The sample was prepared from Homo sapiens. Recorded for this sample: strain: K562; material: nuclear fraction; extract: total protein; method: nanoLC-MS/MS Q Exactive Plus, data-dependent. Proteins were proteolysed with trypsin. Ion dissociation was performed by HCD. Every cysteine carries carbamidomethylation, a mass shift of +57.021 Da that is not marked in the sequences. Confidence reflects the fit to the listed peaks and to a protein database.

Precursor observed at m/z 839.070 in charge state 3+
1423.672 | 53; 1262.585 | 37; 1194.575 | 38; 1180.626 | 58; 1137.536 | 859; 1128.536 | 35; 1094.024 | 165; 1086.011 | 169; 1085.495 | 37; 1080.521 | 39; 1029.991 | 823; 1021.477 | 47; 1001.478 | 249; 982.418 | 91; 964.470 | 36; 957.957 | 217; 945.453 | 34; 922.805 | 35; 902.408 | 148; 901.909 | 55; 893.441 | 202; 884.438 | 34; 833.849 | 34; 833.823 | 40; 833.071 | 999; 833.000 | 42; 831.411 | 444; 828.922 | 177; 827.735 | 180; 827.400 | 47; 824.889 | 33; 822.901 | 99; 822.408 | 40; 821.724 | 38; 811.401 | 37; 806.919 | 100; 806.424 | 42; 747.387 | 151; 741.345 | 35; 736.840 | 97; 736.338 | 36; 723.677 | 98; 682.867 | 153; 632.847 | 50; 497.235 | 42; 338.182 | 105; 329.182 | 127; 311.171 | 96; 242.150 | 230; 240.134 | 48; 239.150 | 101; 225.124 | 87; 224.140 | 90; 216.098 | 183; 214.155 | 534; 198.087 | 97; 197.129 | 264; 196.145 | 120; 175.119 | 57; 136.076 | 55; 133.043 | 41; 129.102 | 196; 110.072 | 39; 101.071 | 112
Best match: QLSQGSEEYETTRGQILQEYR
Assignment confidence: 99%
Mods: none | Monoisotopic mass: 2514.1987 Da | Share of listed intensity explained: 66% | Protein: RNA polymerase II elongation factor ELL (ELL, P55199) | Location: 559-579 | Taxon: Homo sapiens | Measured neutral mass: 2514.188 Da
Annotation: prec-H2O 3+ at 833.071; y(19) 2+ at 1137.536; y(17) 2+ at 1029.991; a(2) at 214.155; y(16) 2+ at 1001.478; b(2) at 242.150; y(15) 2+ at 957.957; y(14) 2+ at 893.441; int. SQ at 216.098; y(13) 2+ at 828.922; y(18) 2+ at 1094.024; y(11) 2+ at 682.867; y(12) 2+ at 747.387; b(3) at 329.182; a(1) at 101.071; y(2) at 338.182; int. SQ-H2O at 198.087; b(3)-H2O at 311.171; b(2)-H2O at 224.140; b(2)-NH3 at 225.124; y(1) at 175.119; Imm-Y at 136.076; y(17)-NH3 2+ at 1021.477; b(5)-NH3 at 497.235; b(19)-H2O 2+ at 1080.521; y(19)-H2O 2+ at 1128.536; y(14)-H2O 2+ at 884.438